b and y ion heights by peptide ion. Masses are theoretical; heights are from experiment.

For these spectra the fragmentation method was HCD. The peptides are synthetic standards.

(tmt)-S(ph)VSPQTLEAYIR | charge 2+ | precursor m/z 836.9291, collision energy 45
175.1190 , 100 y1
288.2030 , 16 y2
397.1686 , 22 b1
451.2664 , 11 y3
522.3035 , 50 y4
583.2690 , 5 b3
651.3461 , 7 y5
764.4301 , 8 y6
808.3804 , 3 b5
865.4778 , 8 y7
993.5364 , 3 y8
1090.5891 , 13 y9
1177.6212 , 7 y10
1276.6896 , 3 y11

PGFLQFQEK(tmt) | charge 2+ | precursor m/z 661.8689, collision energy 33
155.0815 , 45 b2
302.1499 , 100 b3
376.2757 , 48 y1
390.7263 , 1 y4 2+
415.2340 , 23 b4
454.7556 , 2 y5 2+
505.3183 , 39 y2
511.2976 , 1 y6 2+
543.2925 , 17 b5
584.8318 , 2 y7 2+
633.3769 , 61 y3
780.4453 , 88 y4
908.5039 , 45 y5
947.4622 , 1 b8
1021.5880 , 17 y6
1168.6564 , 4 y7
1225.6779 , 3 y8

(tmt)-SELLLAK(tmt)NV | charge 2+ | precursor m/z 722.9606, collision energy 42
317.2022 , 35 b1
446.2448 , 99 b2
559.3289 , 89 b3
564.8631 , 8 y8 2+
589.3871 , 29 y3
607.3997 , 16 b7 2+
660.4242 , 34 y4
664.4211 , 10 b8 2+
672.4130 , 100 b4
773.5082 , 26 y5
785.4970 , 55 b5
856.5341 , 28 b6
886.5923 , 14 y6
999.6764 , 7 y7

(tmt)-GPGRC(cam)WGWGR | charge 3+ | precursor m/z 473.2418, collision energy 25
175.1190 , 80 y1
232.1404 , 18 y2
287.1917 , 17 b1
299.1871 , 73 b4 2+
379.2025 , 25 b5 2+
411.1792 , 13 y6 2+
418.2197 , 27 y3
441.2659 , 14 b3
472.2421 , 17 b6 2+
475.2412 , 91 y4
500.7529 , 43 b7 2+
566.2669 , 14 y9 2+
593.7925 , 61 b8 2+
622.3032 , 100 b9 2+
661.3205 , 45 y5
821.3511 , 40 y6

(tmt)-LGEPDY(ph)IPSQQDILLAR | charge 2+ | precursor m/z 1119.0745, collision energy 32
175.1190 , 20 y1
246.1561 , 9 y2
343.2543 , 34 b1
359.2401 , 8 y3
400.2757 , 16 b2
472.3242 , 10 y4
529.3184 , 100 b3
585.4083 , 44 y5
626.3711 , 2 b4
700.4352 , 6 y6
741.3980 , 36 b5
828.4938 , 5 y7
854.9189 , 2 y14 2+
956.5524 , 4 y8
984.4277 , 12 b6
1043.5844 , 2 y9
1097.5117 , 33 b7
1140.6372 , 35 y10
1194.5646 , 1 b8
1253.7212 , 5 y11
1281.5966 , 2 b9
1409.6552 , 2 b10
1496.7509 , 12 y12
1537.7137 , 1 b11
1652.7406 , 7 b12
1708.8306 , 21 y14
1765.8247 , 1 b13
1894.8947 , 5 y16

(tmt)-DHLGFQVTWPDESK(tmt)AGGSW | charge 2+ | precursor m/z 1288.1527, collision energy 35
345.1971 , 72 b1
482.2561 , 82 b2
595.3401 , 59 b3
652.3616 , 38 b4
799.4300 , 33 b5
834.4671 , 11 y6
921.4991 , 23 y7
927.4886 , 66 b6
1026.5570 , 45 b7
1050.0518 , 17 b14 2+
1050.5417 , 45 y8
1085.5703 , 11 b15 2+
1114.0811 , 8 b16 2+
1116.0577 , 8 y18 2+
1127.6046 , 20 b8
1142.5918 , 10 b17 2+
1186.1078 , 11 b18 2+
1262.6215 , 100 y10
1313.6840 , 16 b9
1448.7008 , 16 y11
1525.7637 , 11 b11
1549.7484 , 25 y12
1980.9653 , 11 y16

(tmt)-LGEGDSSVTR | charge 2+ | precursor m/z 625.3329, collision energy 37
175.1190 , 50 y1
276.1666 , 6 y2
343.2543 , 26 b1
375.2350 , 3 y3
400.2757 , 8 b2
462.2671 , 4 y4
529.3184 , 19 b3
549.2991 , 100 y5
586.3398 , 6 b4
664.3260 , 3 y6
701.3668 , 66 b5
721.3475 , 23 y7
788.3987 , 12 b6
850.3901 , 5 y8
875.4308 , 42 b7
907.4116 , 47 y9
974.4992 , 20 b8
1075.5469 , 20 b9

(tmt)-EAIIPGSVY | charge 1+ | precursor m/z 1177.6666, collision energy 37
359.2128 , 22 b1
430.2499 , 94 b2
522.2559 , 4 y5
543.3340 , 100 b3
656.4180 , 23 b4
810.4922 , 1 b6

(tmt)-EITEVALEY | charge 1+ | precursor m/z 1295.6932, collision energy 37
359.2128 , 65 b1
472.2969 , 34 b2
573.3445 , 37 b3
702.3871 , 100 b4
801.4556 , 39 b5
872.4927 , 26 b6
985.5767 , 3 b7
1114.6193 , 1 b8

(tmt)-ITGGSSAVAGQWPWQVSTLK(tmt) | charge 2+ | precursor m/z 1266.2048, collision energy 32
343.2543 , 31 b1
376.2757 , 57 y1
444.3019 , 19 b2
489.3598 , 23 y2
501.3234 , 9 b3
558.3448 , 9 b4
590.4075 , 24 y3
645.3769 , 14 b5
677.4395 , 66 y4
732.4089 , 19 b6
776.5079 , 31 y5
803.4460 , 39 b7
902.5145 , 62 b8
904.5665 , 19 y6
973.5516 , 42 b9
1030.5730 , 16 b10
1090.6458 , 6 y7
1095.0813 , 3 y19 2+
1158.6316 , 53 b11
1187.6986 , 100 y8
1344.7109 , 46 b12
1373.7778 , 24 y9
1501.8364 , 2 y10
1558.8579 , 9 y11
1627.8430 , 3 b14
1629.8950 , 9 y12
1728.9635 , 2 y13
1755.9016 , 2 b15
1854.9700 , 2 b16

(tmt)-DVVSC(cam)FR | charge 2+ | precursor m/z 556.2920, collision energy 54
175.1190 , 34 y1
322.1874 , 6 y2
345.1971 , 100 b1
444.2656 , 50 b2
482.2180 , 2 y3
543.3340 , 13 b3
569.2501 , 3 y4
630.3660 , 4 b4
767.3868 , 3 y6

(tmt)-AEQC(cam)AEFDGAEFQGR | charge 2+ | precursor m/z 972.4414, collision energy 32
175.1190 , 9 y1
232.1404 , 5 y2
301.2073 , 18 b1
360.1990 , 4 y3
430.2499 , 25 b2
507.2674 , 19 y4
558.3085 , 15 b3
636.3100 , 3 y5
707.3471 , 2 y6
718.3391 , 12 b4
764.3686 , 100 y7
789.3763 , 12 b5
879.3955 , 7 y8
918.4188 , 25 b6
1026.4640 , 15 y9
1065.4873 , 8 b7
1155.5065 , 7 y10
1180.5142 , 51 b8
1226.5437 , 9 y11
1237.5356 , 5 b9
1308.5728 , 7 b10
1386.5743 , 10 y12
1437.6154 , 12 b11
1514.6328 , 8 y13
1584.6838 , 3 b12
1643.6754 , 7 y14
1712.7423 , 1 b13
1769.7638 , 3 b14

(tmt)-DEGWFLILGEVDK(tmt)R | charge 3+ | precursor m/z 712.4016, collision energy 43
175.1190 , 24 y1
266.6920 , 100 y2 2+
324.2055 , 3 y3 2+
345.1971 , 23 b1
373.7397 , 6 y4 2+
438.2610 , 1 y5 2+
466.7718 , 4 y6 2+
474.2397 , 16 b2
523.3138 , 6 y7 2+
531.2612 , 26 b3
532.3768 , 46 y2
579.8558 , 4 y8 2+
636.3979 , 3 y9 2+
647.4038 , 2 y3
709.9321 , 3 y10 2+
717.3405 , 52 b4
746.4722 , 4 y4
831.4825 , 1 y12 2+
864.4089 , 51 b5
875.5148 , 2 y5
896.0038 , 1 y13 2+
932.5363 , 16 y6
977.4930 , 27 b6
981.0428 , 2 b13 2+
1045.6204 , 15 y7
1090.5770 , 7 b7
1158.7043 , 6 y8
1203.6611 , 2 b8
1271.7885 , 4 y9